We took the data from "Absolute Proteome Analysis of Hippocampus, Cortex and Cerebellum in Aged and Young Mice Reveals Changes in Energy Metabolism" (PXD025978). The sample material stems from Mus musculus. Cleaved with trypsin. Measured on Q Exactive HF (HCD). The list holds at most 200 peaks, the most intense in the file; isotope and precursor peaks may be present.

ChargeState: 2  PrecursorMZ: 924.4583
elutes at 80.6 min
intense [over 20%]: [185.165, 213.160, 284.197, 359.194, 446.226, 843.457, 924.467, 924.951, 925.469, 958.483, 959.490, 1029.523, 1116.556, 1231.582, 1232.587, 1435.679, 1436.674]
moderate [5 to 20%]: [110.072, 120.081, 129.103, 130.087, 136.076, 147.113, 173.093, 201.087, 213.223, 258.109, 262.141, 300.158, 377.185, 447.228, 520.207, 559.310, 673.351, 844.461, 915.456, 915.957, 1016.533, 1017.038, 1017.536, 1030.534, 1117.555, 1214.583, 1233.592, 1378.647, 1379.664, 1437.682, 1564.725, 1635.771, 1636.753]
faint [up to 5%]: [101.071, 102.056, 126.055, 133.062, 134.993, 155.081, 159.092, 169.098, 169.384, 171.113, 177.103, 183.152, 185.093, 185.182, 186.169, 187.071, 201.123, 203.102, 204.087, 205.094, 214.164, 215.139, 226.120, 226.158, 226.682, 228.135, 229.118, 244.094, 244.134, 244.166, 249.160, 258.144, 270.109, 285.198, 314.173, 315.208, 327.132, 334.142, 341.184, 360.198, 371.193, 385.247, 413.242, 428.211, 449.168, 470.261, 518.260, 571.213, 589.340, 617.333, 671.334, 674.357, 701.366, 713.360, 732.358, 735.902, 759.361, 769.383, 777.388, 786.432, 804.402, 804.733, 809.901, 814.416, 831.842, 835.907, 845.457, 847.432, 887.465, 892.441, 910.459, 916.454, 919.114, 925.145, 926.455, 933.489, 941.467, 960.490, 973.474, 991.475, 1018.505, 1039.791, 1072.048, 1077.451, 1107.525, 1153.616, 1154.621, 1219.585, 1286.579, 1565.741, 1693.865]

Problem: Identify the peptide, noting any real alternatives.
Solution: LVAEGFDSAN(deam)GINISPDK, 99%

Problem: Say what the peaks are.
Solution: y4 446.226, a2 185.165, b2 213.160, y9 958.483, y3 359.194, y12 1231.582, y14 1435.679, y11 1116.556, y8 843.457, y10 1029.523, y9 iso1 959.490, y12 iso1 1232.587, b3 284.197, y14 iso1 1436.674, y6 673.351, AE internal 201.087, AEG internal 258.109, y1 147.113, y11 iso1 1117.555, imm(F) 120.081, y4 iso1 447.228, y10 iso1 1030.534, y14 iso2 1437.682, y13 1378.647, y8 iso1 844.461, AE-CO internal 173.093, y15 1564.725, y2 262.141, prec-H2O++ iso1 915.957, y1-H2O 129.103, y5 559.310, prec-H2O++ 915.456, y1-NH3 130.087, VAE internal 300.158, y12 iso2 1233.592, b4 413.242, y3 iso1 360.198, y9 iso2 960.490, a4 385.247, VA internal 171.113, a6 589.340, b5 470.261, y15 iso1 1565.741, prec-H2O++ iso2 916.454, imm(E) 102.056, y9-NH3 941.467, b7 732.358, a2 iso1 186.169, y6 iso1 674.357, IN internal 228.135, IS internal 201.123, y7 786.432, AN(deam)G internal 244.094, y3-H2O 341.184, EGFD internal 449.168, b2 iso1 214.164, EG internal 187.071, SP internal 185.093, y4-H2O 428.211, b6 617.333, EGF internal 334.142, b3 iso1 285.198

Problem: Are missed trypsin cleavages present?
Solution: None present.

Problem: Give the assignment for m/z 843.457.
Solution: The signal at m/z 843.457 corresponds to y8, namely the last 8 residues (GINISPDK), charge 1+.

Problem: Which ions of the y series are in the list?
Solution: y1, y2, y3, y4, y5, y6, y7, y8, y9, y10, y11, y12, y13, y14 and y15.

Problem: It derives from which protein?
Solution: Serum paraoxonase/arylesterase 2 (Pon2, Q62086), residues 214 to 231.